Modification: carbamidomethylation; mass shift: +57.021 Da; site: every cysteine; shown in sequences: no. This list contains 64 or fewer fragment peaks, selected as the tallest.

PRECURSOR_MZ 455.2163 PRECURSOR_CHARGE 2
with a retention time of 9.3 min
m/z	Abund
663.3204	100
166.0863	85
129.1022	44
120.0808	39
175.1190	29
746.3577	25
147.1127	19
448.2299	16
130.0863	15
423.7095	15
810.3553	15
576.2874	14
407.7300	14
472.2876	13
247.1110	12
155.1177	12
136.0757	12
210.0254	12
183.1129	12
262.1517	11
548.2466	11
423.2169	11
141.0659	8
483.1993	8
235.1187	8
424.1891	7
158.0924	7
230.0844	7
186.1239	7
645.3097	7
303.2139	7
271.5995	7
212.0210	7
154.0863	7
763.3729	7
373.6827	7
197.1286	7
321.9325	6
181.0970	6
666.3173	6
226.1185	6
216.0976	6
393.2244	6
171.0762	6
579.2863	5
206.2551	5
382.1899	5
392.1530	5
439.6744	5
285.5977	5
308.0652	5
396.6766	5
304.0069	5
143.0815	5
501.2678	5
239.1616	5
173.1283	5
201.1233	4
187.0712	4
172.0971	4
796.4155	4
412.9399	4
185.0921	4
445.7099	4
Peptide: VM[+15.9949]SQWSR
Probability correct: 0.99
Modifications: oxidation on M2; Formula: C38H60N12O12S; Calculated monoisotopic mass: 908.4174 Da; Mass error: +0.7 ppm; Explained intensity: 34%; Bond coverage: 6 of 6; Source protein: Zona pellucida sperm-binding protein 3 (ZP3, P21754); Protein positions: 339-345; Cleavage: one end was not made by the enzyme; Residues whose order the peaks leave open: none
Peak labels: y1 at 175.1190; y2 at 262.1517; y3 at 448.2299; y4 at 576.2874; y5 at 663.3204; y6 at 810.3553; b2 at 247.1110; y1-NH3 at 158.0924; y5-H2O at 645.3097; y6-CH4SO at 746.3577; y6-H2O^2+ at 396.6766; b2-CH4SO at 183.1129; precursor-CH4SO^2+ at 423.2169

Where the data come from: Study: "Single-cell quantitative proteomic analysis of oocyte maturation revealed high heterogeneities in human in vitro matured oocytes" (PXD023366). Species of origin: Homo sapiens. Conditions of this sample: material: oocyte (single cell); time: metaphase II; treatment: in vivo maturation. enzyme=trypsin. Fragment spectra were generated by HCD and measured on Q Exactive HF.